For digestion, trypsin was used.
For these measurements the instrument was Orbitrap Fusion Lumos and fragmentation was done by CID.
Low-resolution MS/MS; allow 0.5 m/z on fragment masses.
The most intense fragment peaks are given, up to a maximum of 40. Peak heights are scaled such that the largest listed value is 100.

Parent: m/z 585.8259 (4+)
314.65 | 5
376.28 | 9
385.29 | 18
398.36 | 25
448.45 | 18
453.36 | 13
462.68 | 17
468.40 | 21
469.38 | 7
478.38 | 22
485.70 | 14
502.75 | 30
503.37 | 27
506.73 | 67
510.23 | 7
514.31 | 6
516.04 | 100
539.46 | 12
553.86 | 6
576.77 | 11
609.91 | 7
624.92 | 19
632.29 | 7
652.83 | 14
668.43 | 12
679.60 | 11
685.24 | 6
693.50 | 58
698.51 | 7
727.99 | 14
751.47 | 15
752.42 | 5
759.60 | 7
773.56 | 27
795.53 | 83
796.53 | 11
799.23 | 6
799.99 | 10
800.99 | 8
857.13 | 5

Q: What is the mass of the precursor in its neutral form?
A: 2339.274 Da, calculated as (m/z − 1.00728) × 4.

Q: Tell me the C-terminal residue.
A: That is arginine (R).

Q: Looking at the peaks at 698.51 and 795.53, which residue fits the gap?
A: Here the gap is 97.02, a match for proline (P) with its residue mass of 97.05.

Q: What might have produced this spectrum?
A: [TMT6plex]-RLEPQQPLGHC[Carbamidomethyl]PLAEPLR (99%)

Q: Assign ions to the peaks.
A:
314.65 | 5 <b3 2+>
376.28 | 9 <?>
385.29 | 18 <y3>
398.36 | 25 <y7 2+>
448.45 | 18 <?>
453.36 | 13 <?>
462.68 | 17 <?>
468.40 | 21 <?>
469.38 | 7 <?>
478.38 | 22 <y8 2+>
485.70 | 14 <?>
502.75 | 30 <?>
503.37 | 27 <?>
506.73 | 67 <?>
510.23 | 7 <?>
514.31 | 6 <y4>
516.04 | 100 <b11 3+>
539.46 | 12 <y14 3+>
553.86 | 6 <?>
576.77 | 11 <?>
609.91 | 7 <?>
624.92 | 19 <b9 2+>
632.29 | 7 <?>
652.83 | 14 <b15 3+ or y17 3+>
668.43 | 12 <?>
679.60 | 11 <?>
685.24 | 6 <?>
693.50 | 58 <b10 2+>
698.51 | 7 <y6>
727.99 | 14 <?>
751.47 | 15 <?>
752.42 | 5 <?>
759.60 | 7 <?>
773.56 | 27 <b11 2+>
795.53 | 83 <y7>
796.53 | 11 <y7 iso1>
799.23 | 6 <?>
799.99 | 10 <?>
800.99 | 8 <?>
857.13 | 5 <y15 2+>

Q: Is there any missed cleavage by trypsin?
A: n = 1; after R1.

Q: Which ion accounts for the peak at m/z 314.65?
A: m/z 314.65 = b3 2+; the first 3 residues (RLE), charge 2+.